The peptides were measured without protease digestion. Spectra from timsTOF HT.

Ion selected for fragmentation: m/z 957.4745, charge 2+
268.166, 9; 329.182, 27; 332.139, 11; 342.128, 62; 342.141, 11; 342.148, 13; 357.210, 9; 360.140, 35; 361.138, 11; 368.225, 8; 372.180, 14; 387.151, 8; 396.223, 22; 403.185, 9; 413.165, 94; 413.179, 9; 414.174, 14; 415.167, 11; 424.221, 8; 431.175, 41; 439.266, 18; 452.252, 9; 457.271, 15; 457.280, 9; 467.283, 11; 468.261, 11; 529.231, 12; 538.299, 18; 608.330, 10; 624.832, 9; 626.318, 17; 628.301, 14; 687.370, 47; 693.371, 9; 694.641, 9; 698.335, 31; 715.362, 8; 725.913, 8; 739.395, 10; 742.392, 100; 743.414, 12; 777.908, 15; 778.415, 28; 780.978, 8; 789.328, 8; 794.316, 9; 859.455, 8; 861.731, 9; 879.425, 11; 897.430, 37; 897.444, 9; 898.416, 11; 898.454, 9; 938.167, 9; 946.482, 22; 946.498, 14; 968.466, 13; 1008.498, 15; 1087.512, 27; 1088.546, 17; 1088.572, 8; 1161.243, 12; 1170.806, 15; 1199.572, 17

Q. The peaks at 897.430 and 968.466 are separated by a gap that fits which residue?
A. gap=71.036; residue=alanine (A); residue mass=71.037

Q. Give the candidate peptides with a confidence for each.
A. (ac)-SETAPVAQAASTATEKPAAA (99%)

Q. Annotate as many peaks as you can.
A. 268.166 is int. APV, 329.182 is y4, 342.128 is b3-H2O, 360.140 is b3, 396.223 is int. PVAQ, 403.185 is a4, 413.165 is b4-H2O, 431.175 is b4, 457.280 is y5, 538.299 is int. PVAQAA, 687.370 is y7, 698.335 is b7, 742.392 is y16^2, 777.908 is y17^2, 859.455 is y9, 879.425 is b9-H2O, 897.430 is b9, 946.482 is y10, 968.466 is b10, 1088.546 is y12

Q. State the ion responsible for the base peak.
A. The ion observed at m/z 742.392 is y16^2. It represents the last 16 residues (PVAQAASTATEKPAAA), charge 2+.

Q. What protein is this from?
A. Histone H1.1 (H1-1, P43275), residues 2 to 21.

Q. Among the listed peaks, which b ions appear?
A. b3, b4, b7, b9 and b10.